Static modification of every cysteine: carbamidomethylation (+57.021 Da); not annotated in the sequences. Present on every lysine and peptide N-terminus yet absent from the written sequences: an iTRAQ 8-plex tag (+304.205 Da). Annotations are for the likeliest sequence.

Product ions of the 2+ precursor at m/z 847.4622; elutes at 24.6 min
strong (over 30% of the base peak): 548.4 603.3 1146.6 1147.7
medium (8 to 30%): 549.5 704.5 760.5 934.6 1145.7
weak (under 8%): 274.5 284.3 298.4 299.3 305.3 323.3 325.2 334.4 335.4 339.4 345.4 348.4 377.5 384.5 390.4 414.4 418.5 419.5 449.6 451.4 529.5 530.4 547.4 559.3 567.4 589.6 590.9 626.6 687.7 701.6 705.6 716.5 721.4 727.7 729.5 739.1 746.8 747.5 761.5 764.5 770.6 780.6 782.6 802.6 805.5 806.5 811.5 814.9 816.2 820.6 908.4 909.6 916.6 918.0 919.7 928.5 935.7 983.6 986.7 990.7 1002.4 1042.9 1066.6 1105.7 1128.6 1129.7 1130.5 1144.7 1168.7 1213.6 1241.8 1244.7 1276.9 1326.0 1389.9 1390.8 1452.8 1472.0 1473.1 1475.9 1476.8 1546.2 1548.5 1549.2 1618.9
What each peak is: y1 +K = 451.4, y2 +P = 548.4, y4 +PD = 760.5, y9 = 1276.9, b1 +I = 418.5, b4 +GND = 704.5, b5 +T = 805.5, b6 +E = 934.6, b8 +PD = 1146.6, y2-H2O = 530.4, b6-H2O = 916.6, b8-H2O = 1128.6, b8-NH3 = 1129.7, b1 isotope = 419.5, y2 isotope = 549.5, b4 isotope = 705.6, y4 isotope = 761.5, b5 isotope = 806.5, b6 isotope = 935.7, b8-NH3 isotope = 1130.5, b8 isotope = 1147.7
Possible sequences:
  IGNDTEPDPK (confidence 99%)
Modifications: only the fixed ones | Formula: C59[13C]14H120N18[15N]2O25 | Precursor error: -2.7 ppm | Bonds covered: 6 of 9 | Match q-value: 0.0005 | Protein match: ATP-dependent RNA helicase (Ddx18, Q5XHY0) | Position in protein: 118-127

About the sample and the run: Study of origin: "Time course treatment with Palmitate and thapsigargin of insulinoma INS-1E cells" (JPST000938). Sample organism: Rattus rattus. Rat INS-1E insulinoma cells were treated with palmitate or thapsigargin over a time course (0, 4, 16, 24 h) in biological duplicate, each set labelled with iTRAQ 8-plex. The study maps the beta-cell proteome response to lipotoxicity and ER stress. The sample: material: INS-1E insulinoma cells; strain: INS-1E. The peptides come from proteins digested with trypsin. Instrument: LTQ Orbitrap Velos, CID. Low-resolution MS/MS; allow 0.5 m/z on fragment masses.